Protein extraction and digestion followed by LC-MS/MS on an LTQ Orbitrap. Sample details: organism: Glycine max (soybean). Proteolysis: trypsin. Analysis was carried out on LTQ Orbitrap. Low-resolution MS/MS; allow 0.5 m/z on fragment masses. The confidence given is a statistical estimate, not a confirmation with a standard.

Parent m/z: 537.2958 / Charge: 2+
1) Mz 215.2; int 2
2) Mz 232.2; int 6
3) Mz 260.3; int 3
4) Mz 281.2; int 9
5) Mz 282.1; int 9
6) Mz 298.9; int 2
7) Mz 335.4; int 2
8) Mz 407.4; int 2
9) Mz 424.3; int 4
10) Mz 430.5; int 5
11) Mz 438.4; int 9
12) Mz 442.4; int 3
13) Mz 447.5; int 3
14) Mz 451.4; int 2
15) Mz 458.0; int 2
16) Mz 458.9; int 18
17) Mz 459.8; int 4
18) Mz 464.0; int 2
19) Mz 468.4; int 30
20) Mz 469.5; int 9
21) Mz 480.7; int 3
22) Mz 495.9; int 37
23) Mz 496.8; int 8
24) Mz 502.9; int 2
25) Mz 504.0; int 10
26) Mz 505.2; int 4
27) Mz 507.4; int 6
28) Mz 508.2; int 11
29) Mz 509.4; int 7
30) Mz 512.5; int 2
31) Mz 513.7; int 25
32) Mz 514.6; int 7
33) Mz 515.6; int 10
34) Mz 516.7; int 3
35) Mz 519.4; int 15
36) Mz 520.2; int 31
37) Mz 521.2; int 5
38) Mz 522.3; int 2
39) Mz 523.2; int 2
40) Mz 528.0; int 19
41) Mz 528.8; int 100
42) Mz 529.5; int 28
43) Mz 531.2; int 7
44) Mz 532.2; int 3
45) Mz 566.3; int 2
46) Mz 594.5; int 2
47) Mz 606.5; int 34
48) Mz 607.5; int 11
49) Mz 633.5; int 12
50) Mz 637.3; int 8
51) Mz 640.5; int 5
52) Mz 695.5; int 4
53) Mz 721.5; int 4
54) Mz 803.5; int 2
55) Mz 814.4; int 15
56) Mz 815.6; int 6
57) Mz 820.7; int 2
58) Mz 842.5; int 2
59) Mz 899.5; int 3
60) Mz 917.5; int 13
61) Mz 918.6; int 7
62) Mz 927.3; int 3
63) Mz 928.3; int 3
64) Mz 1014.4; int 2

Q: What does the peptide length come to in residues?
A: The peptide has 9 residues.

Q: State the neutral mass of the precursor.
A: 1072.577 Da, which is the difference m/z − 1.00728 multiplied by 2.

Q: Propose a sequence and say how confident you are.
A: RPVDVQFGR
Reliability: confident

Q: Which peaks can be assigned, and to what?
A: y2-NH3 = 215.2; y2 = 232.2; b3-H2O = 335.4; b4-NH3 = 451.4; b4 = 468.4; b4 isotope = 469.5; y4 = 507.4; p-H2O^2 = 528.8; y5 = 606.5; y5 isotope = 607.5; b6 = 695.5; y6 = 721.5; y7-NH3 = 803.5; b7 = 842.5; y8 = 917.5; y8 isotope = 918.6

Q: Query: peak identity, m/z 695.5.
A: The identity of the m/z 695.5 peak is b6: the first 6 residues (RPVDVQ), charge 1+.